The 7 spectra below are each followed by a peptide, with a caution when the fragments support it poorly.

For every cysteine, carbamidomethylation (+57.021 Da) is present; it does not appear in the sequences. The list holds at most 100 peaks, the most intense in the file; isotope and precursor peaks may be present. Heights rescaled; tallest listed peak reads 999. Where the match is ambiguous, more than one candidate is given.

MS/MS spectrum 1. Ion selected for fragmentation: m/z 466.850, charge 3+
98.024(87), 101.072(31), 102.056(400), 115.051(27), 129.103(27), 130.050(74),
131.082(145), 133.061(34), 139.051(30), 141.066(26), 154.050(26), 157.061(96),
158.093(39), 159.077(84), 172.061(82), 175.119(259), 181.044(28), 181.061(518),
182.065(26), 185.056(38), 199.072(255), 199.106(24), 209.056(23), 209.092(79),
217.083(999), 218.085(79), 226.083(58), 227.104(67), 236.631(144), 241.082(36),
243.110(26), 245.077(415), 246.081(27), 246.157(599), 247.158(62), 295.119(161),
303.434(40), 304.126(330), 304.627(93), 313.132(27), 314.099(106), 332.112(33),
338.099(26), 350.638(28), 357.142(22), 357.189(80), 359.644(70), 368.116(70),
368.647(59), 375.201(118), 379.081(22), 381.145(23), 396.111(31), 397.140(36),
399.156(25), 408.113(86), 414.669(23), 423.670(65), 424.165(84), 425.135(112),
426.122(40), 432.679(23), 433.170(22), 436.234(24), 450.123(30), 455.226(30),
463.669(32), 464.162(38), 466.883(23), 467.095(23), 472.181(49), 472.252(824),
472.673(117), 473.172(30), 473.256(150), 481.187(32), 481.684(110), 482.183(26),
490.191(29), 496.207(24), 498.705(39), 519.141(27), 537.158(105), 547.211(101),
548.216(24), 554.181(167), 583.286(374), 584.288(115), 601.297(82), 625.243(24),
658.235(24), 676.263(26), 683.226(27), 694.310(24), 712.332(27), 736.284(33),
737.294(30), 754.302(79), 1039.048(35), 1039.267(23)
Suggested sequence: DESANQEEPEAR plus an aluminium ion in place of three protons (+23.958 Da), site not determined (probable, 90%)
Marked peaks:
175.119: y1
246.157: y2
375.201: y3
472.252: y4
236.631: y4^2
625.243: y5
313.132: y5^2
754.302: y6
498.705: y8^2
245.077: b2
332.112: b3
158.093: y1-NH3
357.189: y3-H2O
455.226: y4-NH3
304.126: y5-H2O^2
736.284: y6-H2O
368.647: y6-H2O^2
432.679: y7-H2O^2
433.170: y7-NH3^2
490.191: y8-NH3^2
314.099: b3-H2O
217.083: a2
131.082: int SA-CO
141.066: int SA-H2O
159.077: int SA
209.092: int PE-H2O
227.104: int PE
243.110: int NQ
101.072: Imm-Q
102.056: Imm-E
218.085: a2 13C
246.081: b2 13C
247.158: y2 13C
304.627: y5-H2O^2 13C
473.256: y4 13C

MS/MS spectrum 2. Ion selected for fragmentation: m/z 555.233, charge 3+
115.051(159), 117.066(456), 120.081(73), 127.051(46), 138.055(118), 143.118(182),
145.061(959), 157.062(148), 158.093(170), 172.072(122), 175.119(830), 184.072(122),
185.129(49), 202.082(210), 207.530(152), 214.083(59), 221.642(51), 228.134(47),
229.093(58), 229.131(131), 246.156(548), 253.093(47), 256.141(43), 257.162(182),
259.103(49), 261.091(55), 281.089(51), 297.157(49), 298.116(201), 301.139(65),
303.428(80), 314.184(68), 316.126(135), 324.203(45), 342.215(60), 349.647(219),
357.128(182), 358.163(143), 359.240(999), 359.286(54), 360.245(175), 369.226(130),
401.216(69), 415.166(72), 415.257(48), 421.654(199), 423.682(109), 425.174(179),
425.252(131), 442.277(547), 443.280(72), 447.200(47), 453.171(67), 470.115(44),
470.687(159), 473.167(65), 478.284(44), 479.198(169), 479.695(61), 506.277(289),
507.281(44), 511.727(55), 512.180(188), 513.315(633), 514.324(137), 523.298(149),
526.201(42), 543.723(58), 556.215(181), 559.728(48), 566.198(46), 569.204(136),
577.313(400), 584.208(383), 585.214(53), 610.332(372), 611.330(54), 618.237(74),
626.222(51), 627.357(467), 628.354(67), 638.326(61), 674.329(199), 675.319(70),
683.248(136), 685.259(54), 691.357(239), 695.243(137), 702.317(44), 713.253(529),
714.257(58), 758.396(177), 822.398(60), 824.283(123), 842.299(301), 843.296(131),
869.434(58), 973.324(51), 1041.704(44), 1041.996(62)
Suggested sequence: SGGGGLMEEMNAM[Oxidation]LAR with an aluminium ion in place of three protons (+23.958 Da); the site is not settled (probable, 90%)
Marked peaks:
175.119: y1
246.156: y2
359.240: y3
506.277: y4
577.313: y5
691.357: y6
822.398: y7
618.237: y10^2
145.061: b2
202.082: b3
259.103: b4
316.126: b5
713.253: b8
842.299: b9
973.324: b10
158.093: y1-NH3
229.131: y2-NH3
342.215: y3-NH3
442.277: y4-CH4SO
513.315: y5-CH4SO
627.357: y6-CH4SO
674.329: y6-NH3
758.396: y7-CH4SO
543.723: y9-H2O^2
127.051: b2-H2O
184.072: b3-H2O
298.116: b5-H2O
695.243: b8-H2O
824.283: b9-H2O
117.066: a2
685.259: a8
115.051: int GG
172.072: int GGG
185.129: int LA
228.134: int GGL
229.093: int GGGG
261.091: int EM
360.245: y3 13C
443.280: y4-CH4SO 13C
507.281: y4 13C
714.257: b8 13C
843.296: b9 13C

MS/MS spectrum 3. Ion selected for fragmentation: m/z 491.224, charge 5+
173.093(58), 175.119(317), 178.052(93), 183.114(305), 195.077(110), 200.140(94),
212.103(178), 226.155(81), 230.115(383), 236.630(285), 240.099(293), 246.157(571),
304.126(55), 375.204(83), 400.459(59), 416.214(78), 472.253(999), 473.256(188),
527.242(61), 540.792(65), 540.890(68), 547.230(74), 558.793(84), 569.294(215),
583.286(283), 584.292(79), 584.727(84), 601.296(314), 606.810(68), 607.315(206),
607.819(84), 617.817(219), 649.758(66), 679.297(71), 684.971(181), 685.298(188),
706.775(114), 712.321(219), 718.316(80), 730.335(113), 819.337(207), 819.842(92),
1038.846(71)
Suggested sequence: ATQVGEKTPKDESANQEEPEAR with a calcium ion in place of two protons (+37.947 Da) (unlocalised) (uncertain, 40%)
Marked peaks:
175.119: y1
246.157: y2
375.204: y3
472.253: y4
236.630: y4^2
601.296: y5
730.335: y6
706.775: y12^2
819.337: y14^2
684.971: y18^3
173.093: b2
583.286: y5-H2O
712.321: y6-H2O
212.103: int TQ-H2O
226.155: int PK
230.115: int TQ
416.214: int GEKT
473.256: y4 13C
584.292: y5-H2O 13C
819.842: y14^2 13C

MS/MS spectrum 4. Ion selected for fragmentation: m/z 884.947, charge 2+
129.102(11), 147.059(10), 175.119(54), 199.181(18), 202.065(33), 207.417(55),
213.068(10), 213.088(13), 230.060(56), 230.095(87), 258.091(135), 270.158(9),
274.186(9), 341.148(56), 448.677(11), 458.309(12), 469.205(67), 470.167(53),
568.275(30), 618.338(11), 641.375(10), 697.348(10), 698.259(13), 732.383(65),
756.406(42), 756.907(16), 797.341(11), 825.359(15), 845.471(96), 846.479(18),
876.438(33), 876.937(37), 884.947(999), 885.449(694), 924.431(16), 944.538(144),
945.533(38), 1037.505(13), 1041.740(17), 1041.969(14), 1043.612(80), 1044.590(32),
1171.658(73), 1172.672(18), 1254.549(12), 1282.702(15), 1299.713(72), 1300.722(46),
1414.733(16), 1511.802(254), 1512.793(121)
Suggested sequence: no peptide assigned

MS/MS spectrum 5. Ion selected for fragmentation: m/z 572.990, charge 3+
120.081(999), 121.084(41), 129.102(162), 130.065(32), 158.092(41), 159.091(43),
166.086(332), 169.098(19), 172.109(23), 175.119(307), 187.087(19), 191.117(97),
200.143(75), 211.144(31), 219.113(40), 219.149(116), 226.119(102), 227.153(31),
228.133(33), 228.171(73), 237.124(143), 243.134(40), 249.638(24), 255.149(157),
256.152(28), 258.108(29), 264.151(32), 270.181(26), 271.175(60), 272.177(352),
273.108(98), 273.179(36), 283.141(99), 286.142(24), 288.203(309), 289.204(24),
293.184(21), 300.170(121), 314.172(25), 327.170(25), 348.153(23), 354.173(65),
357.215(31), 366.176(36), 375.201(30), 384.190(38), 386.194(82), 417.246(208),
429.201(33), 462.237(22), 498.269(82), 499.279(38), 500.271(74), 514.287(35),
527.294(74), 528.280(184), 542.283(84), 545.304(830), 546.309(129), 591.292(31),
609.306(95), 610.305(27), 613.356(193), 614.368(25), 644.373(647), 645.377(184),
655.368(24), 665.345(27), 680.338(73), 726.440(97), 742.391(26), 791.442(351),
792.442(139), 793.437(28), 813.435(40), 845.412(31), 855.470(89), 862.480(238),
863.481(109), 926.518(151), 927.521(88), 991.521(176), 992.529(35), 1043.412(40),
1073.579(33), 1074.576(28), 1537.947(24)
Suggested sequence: VKEE[Methyl]IIEAFVQELR (favoured, 80%); VKE[Methyl]EIIEAFVQELR (outside chance, 10%)
Marked peaks (top candidate):
175.119: y1
288.203: y2
417.246: y3
545.304: y4
644.373: y5
791.442: y6
862.480: y7
991.521: y8
228.171: b2
357.215: b3
500.271: b4
613.356: b5
726.440: b6
926.518: b8
1073.579: b9
158.092: y1-NH3
271.175: y2-NH3
527.294: y4-H2O
528.280: y4-NH3
264.151: y4-H2O^2
211.144: b2-NH3
191.117: int AF-CO
219.113: int AF
228.133: int VQ
243.134: int IE
258.108: int QE
273.108: int EE[Methyl]
314.172: int IEA
348.153: int EAF
375.201: int FVQ
386.194: int EE[Methyl]I
499.279: int EE[Methyl]II
514.287: int KEE[Methyl]I
120.081: Imm-F
121.084: Imm-F 13C
289.204: y2 13C
546.309: y4 13C
645.377: y5 13C
792.442: y6 13C
863.481: y7 13C
927.521: b8 13C
992.529: y8 13C
1074.576: b9 13C

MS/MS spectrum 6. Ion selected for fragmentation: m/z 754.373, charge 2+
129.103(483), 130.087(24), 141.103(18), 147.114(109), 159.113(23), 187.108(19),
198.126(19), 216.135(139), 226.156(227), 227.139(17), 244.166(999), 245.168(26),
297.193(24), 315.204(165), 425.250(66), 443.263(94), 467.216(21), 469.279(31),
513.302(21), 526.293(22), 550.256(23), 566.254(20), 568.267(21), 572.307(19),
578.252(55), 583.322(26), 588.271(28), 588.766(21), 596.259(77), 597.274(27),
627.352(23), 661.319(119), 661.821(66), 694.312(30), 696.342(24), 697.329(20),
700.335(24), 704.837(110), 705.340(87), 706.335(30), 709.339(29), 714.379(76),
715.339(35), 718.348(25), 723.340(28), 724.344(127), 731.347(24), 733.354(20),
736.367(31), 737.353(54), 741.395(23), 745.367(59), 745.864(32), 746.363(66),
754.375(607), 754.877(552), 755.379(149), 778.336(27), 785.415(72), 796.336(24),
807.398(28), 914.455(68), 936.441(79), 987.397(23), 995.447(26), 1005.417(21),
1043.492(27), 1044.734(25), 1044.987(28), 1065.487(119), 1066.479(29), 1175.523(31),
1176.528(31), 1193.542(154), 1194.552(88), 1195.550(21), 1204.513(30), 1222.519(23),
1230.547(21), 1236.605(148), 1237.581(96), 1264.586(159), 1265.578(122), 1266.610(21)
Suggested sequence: VSKQEEASGGPTAPK, carrying a sodium ion in place of a proton (+21.982 Da) at an undetermined site (probable, 90%)
Marked peaks:
147.114: y1
244.166: y2
513.302: y5
627.352: y7
714.379: y8
785.415: y9
936.441: y10
1065.487: y11
661.319: y13^2
704.837: y14^2
187.108: b2
315.204: b3
443.263: b4
572.307: b5
723.340: b6
995.447: b10
1193.542: b12
597.274: b12^2
1264.586: b13
129.103: y1-H2O
130.087: y1-NH3
226.156: y2-H2O
227.139: y2-NH3
297.193: b3-H2O
425.250: b4-H2O
1175.523: b12-H2O
1176.528: b12-NH3
588.271: b12-H2O^2
159.113: a2
745.367: prec-H2O^2
754.375: prec^2
198.126: int SK-H2O
216.135: int SK
245.168: y2 13C
661.821: y13^2 13C
705.340: y14^2 13C
745.864: prec-H2O^2 13C
754.877: prec^2 13C
755.379: prec^2 13C2
1194.552: b12 13C
1195.550: b12 13C2

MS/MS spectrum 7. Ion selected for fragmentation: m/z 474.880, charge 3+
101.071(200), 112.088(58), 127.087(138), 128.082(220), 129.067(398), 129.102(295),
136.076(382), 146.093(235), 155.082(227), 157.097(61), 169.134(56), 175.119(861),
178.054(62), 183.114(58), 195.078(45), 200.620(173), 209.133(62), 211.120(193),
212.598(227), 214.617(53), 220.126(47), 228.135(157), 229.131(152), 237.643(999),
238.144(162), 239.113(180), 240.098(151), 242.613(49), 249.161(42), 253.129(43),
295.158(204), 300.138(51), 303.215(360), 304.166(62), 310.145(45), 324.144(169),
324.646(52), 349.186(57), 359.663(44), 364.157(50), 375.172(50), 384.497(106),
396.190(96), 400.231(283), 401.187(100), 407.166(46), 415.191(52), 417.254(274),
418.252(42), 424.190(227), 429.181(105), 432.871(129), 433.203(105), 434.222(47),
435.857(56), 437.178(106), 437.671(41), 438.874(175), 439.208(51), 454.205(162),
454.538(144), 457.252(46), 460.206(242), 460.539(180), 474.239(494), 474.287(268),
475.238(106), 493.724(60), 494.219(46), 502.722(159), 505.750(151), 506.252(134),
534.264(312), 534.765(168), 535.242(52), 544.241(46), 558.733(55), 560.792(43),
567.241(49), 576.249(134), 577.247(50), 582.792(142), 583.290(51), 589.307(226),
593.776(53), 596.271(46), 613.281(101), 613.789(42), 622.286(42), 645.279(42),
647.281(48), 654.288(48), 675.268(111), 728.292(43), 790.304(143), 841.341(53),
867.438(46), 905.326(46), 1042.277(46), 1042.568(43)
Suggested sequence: ATVM[Oxidation]LYDDGNKR + an aluminium ion in place of three protons (+23.958 Da) (site open) (probable, 90%)
Marked peaks:
175.119: y1
303.215: y2
417.254: y3
209.133: y3^2
237.643: y4^2
589.307: y5
295.158: y5^2
728.292: y6
502.722: y8^2
576.249: y9^2
384.497: y9^3
400.231: y3-NH3
200.620: y3-NH3^2
457.252: y4-NH3
229.131: y4-NH3^2
437.178: y7-H2O^2
437.671: y7-NH3^2
493.724: y8-H2O^2
544.241: y9-CH4SO^2
567.241: y9-H2O^2
155.082: b2-H2O
401.187: b4-H2O
424.190: int M[Oxidation]LY
112.088: Imm-R-NH3
136.076: Imm-Y
238.144: y4^2 13C

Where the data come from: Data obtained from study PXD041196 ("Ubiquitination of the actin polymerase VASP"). The analysed material came from Homo sapiens. Sample details: strain: HEK293; material: immunoprecipitated Myc-VASP gel band; genotype: overexpression of Myc-tagged human VASP; treatment: MG-132; dose: 10 µM; time: 1 h; extract: Myc immunoprecipitation. enzyme=trypsin. Instrument: Q Exactive HF (fragmentation by HCD).